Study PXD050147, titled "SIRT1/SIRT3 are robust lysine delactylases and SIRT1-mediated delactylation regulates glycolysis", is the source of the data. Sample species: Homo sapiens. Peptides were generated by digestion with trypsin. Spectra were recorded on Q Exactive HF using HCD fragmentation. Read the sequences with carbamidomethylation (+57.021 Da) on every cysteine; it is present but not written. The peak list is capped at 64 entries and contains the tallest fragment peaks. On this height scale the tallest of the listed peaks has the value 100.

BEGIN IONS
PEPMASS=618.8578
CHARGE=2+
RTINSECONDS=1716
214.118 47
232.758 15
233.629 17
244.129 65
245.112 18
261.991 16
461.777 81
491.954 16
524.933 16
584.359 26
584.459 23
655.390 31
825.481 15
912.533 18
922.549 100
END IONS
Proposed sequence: TAAAPK[+42.0106]AGPGVVR (0.90)
Modifications: acetylation on K6; Molecular formula: C54H93N17O16; Mass error: +2.0 ppm; Backbone bonds with an ion: 3 of 12; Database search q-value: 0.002; Source protein: Microtubule-associated protein RP/EB family member 1 (MAPRE1, Q15691); Position in protein: 169-181; Taxon: Homo sapiens; Order taken from the database: T1-A3, P5-K6, A7-R13
Labelled peaks: 214.118 -> internal-AAA, 244.129 -> b3, 461.777 -> y9(2+), 655.390 -> y7, 922.549 -> y9